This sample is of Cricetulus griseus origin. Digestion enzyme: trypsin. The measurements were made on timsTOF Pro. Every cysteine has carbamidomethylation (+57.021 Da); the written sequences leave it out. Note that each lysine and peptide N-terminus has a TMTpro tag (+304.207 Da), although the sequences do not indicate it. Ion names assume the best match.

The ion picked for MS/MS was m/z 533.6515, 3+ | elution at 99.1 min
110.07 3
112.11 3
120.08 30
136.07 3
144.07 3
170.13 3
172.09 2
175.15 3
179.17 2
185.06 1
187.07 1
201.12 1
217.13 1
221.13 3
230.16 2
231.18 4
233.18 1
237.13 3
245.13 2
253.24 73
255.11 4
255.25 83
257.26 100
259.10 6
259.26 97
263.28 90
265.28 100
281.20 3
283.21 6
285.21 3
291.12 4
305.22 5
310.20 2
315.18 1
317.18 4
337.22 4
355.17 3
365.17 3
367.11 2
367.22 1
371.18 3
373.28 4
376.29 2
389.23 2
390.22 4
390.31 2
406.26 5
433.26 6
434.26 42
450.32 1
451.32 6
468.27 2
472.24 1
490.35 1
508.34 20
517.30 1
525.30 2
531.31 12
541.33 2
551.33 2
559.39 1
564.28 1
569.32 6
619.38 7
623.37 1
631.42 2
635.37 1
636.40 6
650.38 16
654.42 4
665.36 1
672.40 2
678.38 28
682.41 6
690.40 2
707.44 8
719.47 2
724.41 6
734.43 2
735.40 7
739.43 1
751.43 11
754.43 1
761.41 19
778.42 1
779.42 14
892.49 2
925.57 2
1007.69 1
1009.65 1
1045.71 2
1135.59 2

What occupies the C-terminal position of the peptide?
Lysine (K).

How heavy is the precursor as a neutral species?
1597.933 Da. Working: subtract the proton mass 1.00728 from the m/z, then multiply by 3.

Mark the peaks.
451.32,y1
508.34,y2
636.40,y3
707.44,y4
434.26,b1
531.31,b2
678.38,b3
779.42,b4
619.38,y3-17
761.41,b4-18
406.26,a1
650.38,a3
751.43,a4
120.08,immonium F

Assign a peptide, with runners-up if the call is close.
EPFTIAQGK
Confidence: almost certain, 99%

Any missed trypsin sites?
No site was missed.

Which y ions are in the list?
y1, y2, y3 and y4.

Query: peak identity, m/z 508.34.
You are looking at y2 at m/z 508.34, which corresponds to the last 2 residues (GK), charge 1+.